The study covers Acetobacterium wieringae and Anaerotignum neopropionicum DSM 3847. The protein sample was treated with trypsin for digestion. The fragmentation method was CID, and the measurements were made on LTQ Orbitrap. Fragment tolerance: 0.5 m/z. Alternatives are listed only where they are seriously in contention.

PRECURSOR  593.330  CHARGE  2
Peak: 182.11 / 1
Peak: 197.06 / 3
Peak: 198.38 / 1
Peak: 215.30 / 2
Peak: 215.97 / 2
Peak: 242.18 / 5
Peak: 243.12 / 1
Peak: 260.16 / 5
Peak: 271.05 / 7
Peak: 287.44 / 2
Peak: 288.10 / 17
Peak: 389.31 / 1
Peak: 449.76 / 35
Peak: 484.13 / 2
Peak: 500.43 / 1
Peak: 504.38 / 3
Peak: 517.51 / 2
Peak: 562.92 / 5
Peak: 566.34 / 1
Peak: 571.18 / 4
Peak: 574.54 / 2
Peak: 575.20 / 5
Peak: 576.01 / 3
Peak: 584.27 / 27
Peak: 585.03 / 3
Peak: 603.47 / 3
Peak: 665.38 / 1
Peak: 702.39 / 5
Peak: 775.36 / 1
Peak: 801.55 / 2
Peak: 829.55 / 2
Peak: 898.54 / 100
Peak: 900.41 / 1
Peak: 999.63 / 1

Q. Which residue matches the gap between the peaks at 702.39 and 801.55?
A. The two peaks differ by 99.16; this matches valine (V), residue mass 99.07.

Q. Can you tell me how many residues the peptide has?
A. Peptide length = 10 residues.

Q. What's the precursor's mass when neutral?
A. Mass (neutral) 1184.645 Da, computed as (m/z − 1.00728) × 2.

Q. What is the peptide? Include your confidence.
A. WTPVVVDELK
Confidence: 0.99
Alternative assignments: none in contention

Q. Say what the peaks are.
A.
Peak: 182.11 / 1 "unassigned"
Peak: 197.06 / 3 "unassigned"
Peak: 198.38 / 1 "unassigned"
Peak: 215.30 / 2 "unassigned"
Peak: 215.97 / 2 "unassigned"
Peak: 242.18 / 5 "y(2)-H2O"
Peak: 243.12 / 1 "unassigned"
Peak: 260.16 / 5 "unassigned"
Peak: 271.05 / 7 "b(2)-NH3"
Peak: 287.44 / 2 "unassigned"
Peak: 288.10 / 17 "b(2)"
Peak: 389.31 / 1 "unassigned"
Peak: 449.76 / 35 "y(8)++"
Peak: 484.13 / 2 "unassigned"
Peak: 500.43 / 1 "unassigned"
Peak: 504.38 / 3 "y(4)"
Peak: 517.51 / 2 "unassigned"
Peak: 562.92 / 5 "unassigned"
Peak: 566.34 / 1 "unassigned"
Peak: 571.18 / 4 "unassigned"
Peak: 574.54 / 2 "unassigned"
Peak: 575.20 / 5 "unassigned"
Peak: 576.01 / 3 "unassigned"
Peak: 584.27 / 27 "prec-H2O++"
Peak: 585.03 / 3 "unassigned"
Peak: 603.47 / 3 "y(5)"
Peak: 665.38 / 1 "unassigned"
Peak: 702.39 / 5 "y(6)"
Peak: 775.36 / 1 "unassigned"
Peak: 801.55 / 2 "y(7)"
Peak: 829.55 / 2 "unassigned"
Peak: 898.54 / 100 "y(8)"
Peak: 900.41 / 1 "unassigned"
Peak: 999.63 / 1 "unassigned"

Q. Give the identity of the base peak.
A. Identity of m/z 898.54: y(8) - the last 8 residues (PVVVDELK), charge 1+.

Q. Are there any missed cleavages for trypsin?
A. None.

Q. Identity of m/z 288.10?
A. The annotation at m/z 288.10 is b(2), which stands for the first 2 residues (WT), charge 1+.

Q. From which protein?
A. Deoxyribose-phosphate aldolase (deoC, A0ABY6HBS5, Acetobacterium wieringae), residues 52 to 61 (other genes whose proteins hold it: 1).